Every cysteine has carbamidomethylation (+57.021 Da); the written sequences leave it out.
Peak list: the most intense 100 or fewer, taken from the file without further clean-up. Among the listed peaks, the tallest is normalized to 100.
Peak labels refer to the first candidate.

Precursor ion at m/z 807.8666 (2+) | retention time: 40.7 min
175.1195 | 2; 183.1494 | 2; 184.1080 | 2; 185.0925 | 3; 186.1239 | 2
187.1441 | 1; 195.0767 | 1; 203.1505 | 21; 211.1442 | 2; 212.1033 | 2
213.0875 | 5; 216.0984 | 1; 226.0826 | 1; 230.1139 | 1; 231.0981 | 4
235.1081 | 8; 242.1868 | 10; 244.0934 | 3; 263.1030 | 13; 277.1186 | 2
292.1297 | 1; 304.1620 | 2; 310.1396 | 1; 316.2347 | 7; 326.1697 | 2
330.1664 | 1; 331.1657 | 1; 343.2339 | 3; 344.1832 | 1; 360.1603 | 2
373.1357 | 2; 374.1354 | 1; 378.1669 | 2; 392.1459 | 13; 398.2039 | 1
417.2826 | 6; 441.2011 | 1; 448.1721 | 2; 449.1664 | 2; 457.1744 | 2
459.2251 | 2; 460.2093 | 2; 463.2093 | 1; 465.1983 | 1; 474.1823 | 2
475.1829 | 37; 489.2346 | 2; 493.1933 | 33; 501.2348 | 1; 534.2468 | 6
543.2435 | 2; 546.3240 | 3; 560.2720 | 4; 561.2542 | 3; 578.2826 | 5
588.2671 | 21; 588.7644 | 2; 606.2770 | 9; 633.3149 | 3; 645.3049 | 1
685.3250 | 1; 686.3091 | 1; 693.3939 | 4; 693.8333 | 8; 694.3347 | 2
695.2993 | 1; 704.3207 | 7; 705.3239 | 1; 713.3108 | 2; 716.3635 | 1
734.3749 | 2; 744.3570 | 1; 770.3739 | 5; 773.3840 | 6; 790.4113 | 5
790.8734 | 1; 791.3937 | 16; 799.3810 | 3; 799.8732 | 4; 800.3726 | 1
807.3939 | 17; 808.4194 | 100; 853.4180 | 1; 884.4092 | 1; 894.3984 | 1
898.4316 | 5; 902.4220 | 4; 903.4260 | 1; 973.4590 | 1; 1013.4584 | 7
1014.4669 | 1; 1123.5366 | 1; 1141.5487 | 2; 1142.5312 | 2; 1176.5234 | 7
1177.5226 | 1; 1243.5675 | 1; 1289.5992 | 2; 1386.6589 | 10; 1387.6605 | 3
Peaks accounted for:
y(9): 704.3207
y(11): 902.4220
y(12): 973.4590
y(14): 1141.5487
b(2): 244.0934
b(3): 373.1357
b(4): 474.1823
b(7): 713.3108
y(9)-H2O: 686.3091
y(11)-H2O: 884.4092
y(14)-H2O: 1123.5366
b(2)-H2O: 226.0826
b(7)-H2O: 695.2993
a(2): 216.0984
b(3) iso1: 374.1354
y(9) iso1: 705.3239
y(11) iso1: 903.4260
Suggested sequence: NEETPAAPTPAGATGGSS
Estimated confidence: 0.90
From protein: Mitochondrial antiviral-signaling protein (MAVS, Q7Z434); Location: 385-402; Precursor neutral mass: 1613.719 Da

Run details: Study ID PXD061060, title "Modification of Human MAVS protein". The biological material was derived from Homo sapiens. The study maps succination sites on the human MAVS protein. MAVS was expressed in HEK293 cells, immunoprecipitated, gel-purified and digested with trypsin for LC-MS/MS identification of modified residues. Experimental condition: strain: HEK293; material: immunoprecipitated MAVS protein gel band; genotype: MAVS overexpression (plasmid transfection); time: 24 h after transfection; extract: MAVS immunoprecipitation, in-gel trypsin digest. Digestion enzyme: trypsin. The mass spectrometer used was Orbitrap Exploris 480, with HCD as the fragmentation method.